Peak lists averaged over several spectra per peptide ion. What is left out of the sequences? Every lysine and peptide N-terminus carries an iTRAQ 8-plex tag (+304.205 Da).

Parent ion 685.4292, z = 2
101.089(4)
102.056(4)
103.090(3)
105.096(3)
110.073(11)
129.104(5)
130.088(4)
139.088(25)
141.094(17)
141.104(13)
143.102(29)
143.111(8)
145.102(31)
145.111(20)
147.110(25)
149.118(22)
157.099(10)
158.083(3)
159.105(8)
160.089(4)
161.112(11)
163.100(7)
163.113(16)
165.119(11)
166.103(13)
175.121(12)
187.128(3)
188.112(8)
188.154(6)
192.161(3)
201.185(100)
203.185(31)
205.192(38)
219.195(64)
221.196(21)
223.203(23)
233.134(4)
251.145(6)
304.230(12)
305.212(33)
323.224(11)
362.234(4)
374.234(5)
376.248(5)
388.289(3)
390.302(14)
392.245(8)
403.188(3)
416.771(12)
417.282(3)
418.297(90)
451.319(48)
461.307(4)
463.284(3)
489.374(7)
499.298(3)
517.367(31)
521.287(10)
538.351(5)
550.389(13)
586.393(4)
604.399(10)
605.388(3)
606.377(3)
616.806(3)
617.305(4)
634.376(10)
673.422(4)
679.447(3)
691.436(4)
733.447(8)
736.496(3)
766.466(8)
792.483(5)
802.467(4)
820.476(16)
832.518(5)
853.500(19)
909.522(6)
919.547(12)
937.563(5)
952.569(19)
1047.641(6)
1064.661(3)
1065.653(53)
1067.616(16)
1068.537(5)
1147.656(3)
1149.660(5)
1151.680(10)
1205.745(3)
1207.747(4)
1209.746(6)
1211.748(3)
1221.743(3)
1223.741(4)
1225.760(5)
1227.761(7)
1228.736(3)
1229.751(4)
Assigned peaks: immonium E at 102.06, cleaved tag at 305.21, a1 at 390.30, internal-VSSE at 403.19, b1 at 418.30, y1 at 451.32, a2 at 489.37, b2 at 517.37, y2 at 550.39, b3-H2O at 586.39, b3 at 604.40, b4-H2O at 673.42, b4 at 691.44, y4 at 766.47, a5 at 792.48, b5-H2O at 802.47, b5 at 820.48, y5 at 853.50, b6 at 919.55, y6 at 952.57
Sequence: LVSSEVK
Estimated confidence: 0.99
Other candidates: none close
Modifications: only the fixed ones | Elemental formula: C47[13C]14H108N14[15N]2O18 | Calculated monoisotopic mass: 1368.8438 Da | Explained intensity: 28% | From protein: DNA gyrase subunit B (gyrB, P0AES6) | Position in protein: 340-346 | Species: Escherichia coli | Order not fixed by the main ion series: none

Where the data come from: Origin (species): Escherichia coli. The technique used to fragment the peptides was HCD.